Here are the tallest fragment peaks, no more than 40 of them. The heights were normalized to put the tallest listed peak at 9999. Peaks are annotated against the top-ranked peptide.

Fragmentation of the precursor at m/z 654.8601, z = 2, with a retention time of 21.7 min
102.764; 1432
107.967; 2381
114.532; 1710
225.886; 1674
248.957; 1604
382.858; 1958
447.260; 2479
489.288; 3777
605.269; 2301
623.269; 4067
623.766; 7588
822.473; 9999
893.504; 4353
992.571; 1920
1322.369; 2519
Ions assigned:
489.288  y4
822.473  y7
893.504  y8
447.260  y8++
992.571  y9
ID: TGSAVAPVHPPNR[Label:13C(6)]
Confidence: 0.90
Lower-ranked matches: -
PTMs: a heavy SILAC label on R13
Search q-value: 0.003
From protein: Proline-, glutamic acid- and leucine-rich protein 1 (PELP1, Q8IZL8)
Precursor neutral mass: 1307.706 Da

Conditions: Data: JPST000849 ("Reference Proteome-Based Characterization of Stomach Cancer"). The specimen is from Homo sapiens. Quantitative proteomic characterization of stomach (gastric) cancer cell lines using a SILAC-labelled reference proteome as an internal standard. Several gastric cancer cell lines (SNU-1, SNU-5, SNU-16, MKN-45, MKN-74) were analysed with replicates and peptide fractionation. Conditions of this sample: strain: MKN-74; material: cells; health: stomach cancer; fraction: fraction 7. Digestion: trypsin. Instrument: Q Exactive; fragmentation: HCD.